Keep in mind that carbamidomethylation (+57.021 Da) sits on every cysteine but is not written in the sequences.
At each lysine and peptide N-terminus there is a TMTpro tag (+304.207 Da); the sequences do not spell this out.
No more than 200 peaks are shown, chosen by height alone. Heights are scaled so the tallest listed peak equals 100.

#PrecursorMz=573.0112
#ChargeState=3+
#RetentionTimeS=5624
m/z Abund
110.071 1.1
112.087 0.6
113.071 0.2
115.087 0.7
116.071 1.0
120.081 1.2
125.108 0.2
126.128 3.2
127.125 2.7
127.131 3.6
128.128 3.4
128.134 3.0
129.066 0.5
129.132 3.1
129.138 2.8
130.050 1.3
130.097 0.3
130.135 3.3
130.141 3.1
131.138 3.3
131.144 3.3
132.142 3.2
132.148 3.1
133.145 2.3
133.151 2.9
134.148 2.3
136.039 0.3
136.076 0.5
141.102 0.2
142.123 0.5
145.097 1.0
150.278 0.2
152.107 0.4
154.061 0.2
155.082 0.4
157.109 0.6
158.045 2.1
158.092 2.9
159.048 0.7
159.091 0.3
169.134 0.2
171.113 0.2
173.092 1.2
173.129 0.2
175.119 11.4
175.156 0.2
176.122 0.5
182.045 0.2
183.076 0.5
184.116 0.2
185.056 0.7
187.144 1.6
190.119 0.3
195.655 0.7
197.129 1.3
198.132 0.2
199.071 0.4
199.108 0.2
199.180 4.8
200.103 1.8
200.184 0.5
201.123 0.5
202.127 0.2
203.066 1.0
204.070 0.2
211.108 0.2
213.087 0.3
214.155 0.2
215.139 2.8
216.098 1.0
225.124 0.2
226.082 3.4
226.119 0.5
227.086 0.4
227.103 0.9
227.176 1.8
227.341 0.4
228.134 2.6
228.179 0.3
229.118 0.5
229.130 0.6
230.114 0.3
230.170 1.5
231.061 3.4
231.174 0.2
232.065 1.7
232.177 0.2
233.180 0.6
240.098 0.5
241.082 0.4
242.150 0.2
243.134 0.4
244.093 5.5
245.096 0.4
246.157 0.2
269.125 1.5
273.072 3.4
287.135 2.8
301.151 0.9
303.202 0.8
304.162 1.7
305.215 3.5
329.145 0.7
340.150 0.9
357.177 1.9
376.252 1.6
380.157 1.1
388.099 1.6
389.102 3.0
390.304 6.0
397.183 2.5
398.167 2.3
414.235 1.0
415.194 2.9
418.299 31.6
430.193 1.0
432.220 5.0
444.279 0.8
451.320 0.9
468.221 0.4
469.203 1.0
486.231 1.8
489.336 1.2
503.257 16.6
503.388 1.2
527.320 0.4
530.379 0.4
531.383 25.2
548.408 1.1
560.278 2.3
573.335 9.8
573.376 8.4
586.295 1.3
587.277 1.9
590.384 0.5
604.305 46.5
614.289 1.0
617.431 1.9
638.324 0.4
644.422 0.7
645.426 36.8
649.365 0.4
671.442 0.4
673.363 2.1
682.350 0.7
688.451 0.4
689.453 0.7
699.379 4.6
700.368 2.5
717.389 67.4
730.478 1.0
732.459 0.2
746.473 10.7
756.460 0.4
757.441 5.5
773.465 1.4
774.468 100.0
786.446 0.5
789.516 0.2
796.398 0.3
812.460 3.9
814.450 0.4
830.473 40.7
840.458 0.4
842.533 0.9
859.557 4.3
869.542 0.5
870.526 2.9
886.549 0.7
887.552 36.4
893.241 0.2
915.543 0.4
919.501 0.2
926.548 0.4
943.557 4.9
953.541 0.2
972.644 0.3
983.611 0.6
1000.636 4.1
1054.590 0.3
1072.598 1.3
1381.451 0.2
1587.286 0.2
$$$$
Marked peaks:
112.087	Imm-R-NH3
126.128	tag reporter
127.125	tag reporter
127.131	tag reporter
128.128	tag reporter
128.134	tag reporter
129.132	tag reporter
129.138	tag reporter
130.135	tag reporter
130.141	tag reporter
131.138	tag reporter
131.144	tag reporter
132.142	tag reporter
132.148	tag reporter
133.145	tag reporter
133.151	tag reporter
134.148	tag reporter
145.097	int(TA-CO)
155.082	int(TA-H2O)
157.109	y1-H2O
158.092	y1-NH3
173.092	int(TA)
175.119	y1
176.122	y1 isotope
187.144	int(LT-CO)
197.129	int(LT-H2O)
198.132	int(LT-H2O) isotope
199.180	int(LI-CO)
200.103	int(AQ)
200.184	int(LI-CO) isotope
215.139	int(LT)
216.098	int(NE-CO)
225.124	int(EL-H2O)
226.082	int(NE-H2O)
227.086	int(NE-H2O) isotope
227.176	int(LI)
228.134	int(IN)
228.179	int(LI) isotope
243.134	int(EL)
244.093	int(NE)
245.096	int(NE) isotope
287.135	y2-NH3
301.151	int(TAQ)
304.162	y2
305.215	cleaved tag
329.145	int(AQE)
357.177	int(INE)
390.304	a1
414.235	int(LTAQ)
415.194	y3-NH3
418.299	b1
430.193	int(TAQE)
432.220	y3
486.231	y4-NH3
503.257	y4
503.388	a2
531.383	b2
586.295	y5-H2O
587.277	y5-NH3
604.305	y5
617.431	a3
645.426	b3
699.379	y6-H2O
700.368	y6-NH3
717.389	y6
746.473	a4
756.460	b4-H2O
757.441	b4-NH3
774.468	b4
812.460	y7-H2O
830.473	y7
859.557	a5
869.542	b5-H2O
870.526	b5-NH3
887.552	b5
943.557	y8
972.644	a6
983.611	b6-NH3
1000.636	b6
1054.590	y9-H2O
1072.598	y9
Best match: IINELILTAQER (0.99)
Mods: only the fixed ones | Elemental formula: C70[13C]7H134N18[15N]2O23 | Error: +0.7 ppm | Matched intensity: 86% | Cleavages seen: 11 of 11 | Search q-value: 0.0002 | From protein: Far upstream element binding protein 3 (Fubp3, G3V829) | Location: 316-327 | Precursor neutral mass: 1716.012 Da | Order taken from the database: none

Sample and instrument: The material is from Rattus norvegicus. Sample conditions: material: hippocampus; time: young adult (8 weeks old at start); tmt mix: ethanol gavage and water gavage rats; fraction: 10. Protease used: trypsin. Instrument: Q Exactive HF.